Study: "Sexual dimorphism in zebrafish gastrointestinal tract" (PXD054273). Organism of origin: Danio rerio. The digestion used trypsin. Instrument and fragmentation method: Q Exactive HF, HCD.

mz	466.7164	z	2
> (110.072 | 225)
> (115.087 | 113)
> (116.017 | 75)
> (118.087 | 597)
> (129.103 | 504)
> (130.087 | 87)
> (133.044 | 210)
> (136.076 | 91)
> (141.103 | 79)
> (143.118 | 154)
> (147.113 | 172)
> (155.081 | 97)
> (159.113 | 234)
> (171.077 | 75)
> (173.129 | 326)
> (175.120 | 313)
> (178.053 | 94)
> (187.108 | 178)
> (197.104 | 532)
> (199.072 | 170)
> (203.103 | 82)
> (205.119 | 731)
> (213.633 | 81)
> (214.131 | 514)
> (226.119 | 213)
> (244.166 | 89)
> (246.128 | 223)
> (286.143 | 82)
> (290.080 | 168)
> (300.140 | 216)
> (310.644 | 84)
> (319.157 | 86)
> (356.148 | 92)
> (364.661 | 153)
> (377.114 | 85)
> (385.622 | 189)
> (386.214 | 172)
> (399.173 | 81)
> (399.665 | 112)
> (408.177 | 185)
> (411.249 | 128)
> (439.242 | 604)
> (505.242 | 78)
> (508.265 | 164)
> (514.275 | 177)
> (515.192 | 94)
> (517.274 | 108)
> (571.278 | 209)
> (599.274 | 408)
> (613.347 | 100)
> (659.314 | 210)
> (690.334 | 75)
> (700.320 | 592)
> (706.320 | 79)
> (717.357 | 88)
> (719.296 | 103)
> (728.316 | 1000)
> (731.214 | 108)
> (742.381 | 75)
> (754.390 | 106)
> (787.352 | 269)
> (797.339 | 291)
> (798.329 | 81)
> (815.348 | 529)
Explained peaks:
- 118.09: y(1)
- 205.12: y(2)
- 214.13: b(2)
- 439.24: b(4)
- 599.27: b(5)
- 300.14: b(5)^2+
- 728.32: b(6)
- 364.66: b(6)^2+
- 815.35: b(7)
- 408.18: b(7)^2+
- 187.11: y(2)-H2O
- 197.10: b(2)-NH3
- 356.15: b(6)-NH3^2+
- 797.34: b(7)-H2O
- 798.33: b(7)-NH3
- 399.17: b(7)-H2O^2+
- 399.67: b(7)-NH3^2+
- 411.25: a(4)
- 571.28: a(5)
- 700.32: a(6)
- 787.35: a(7)
- 226.12: int. PQ
- 290.08: int. C(cam)E
- 377.11: int. C(cam)ES
- 515.19: int. PQC(cam)E
- 133.04: immonium C(cam)
Candidate: GRPQC(cam)ESV - confident
Modifications: carbamidomethylation on C5
Mass error: +0.1 ppm
Share of listed intensity explained: 61%
Backbone bonds with an ion: 5 of 7
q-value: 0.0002
Source protein: CD74 molecule, major histocompatibility complex, class II invariant chain a (cd74a, Q9PUT2)
Location: 230-237
Observed mass: 931.418 Da
Order taken from the database: G1-R2, P3-Q4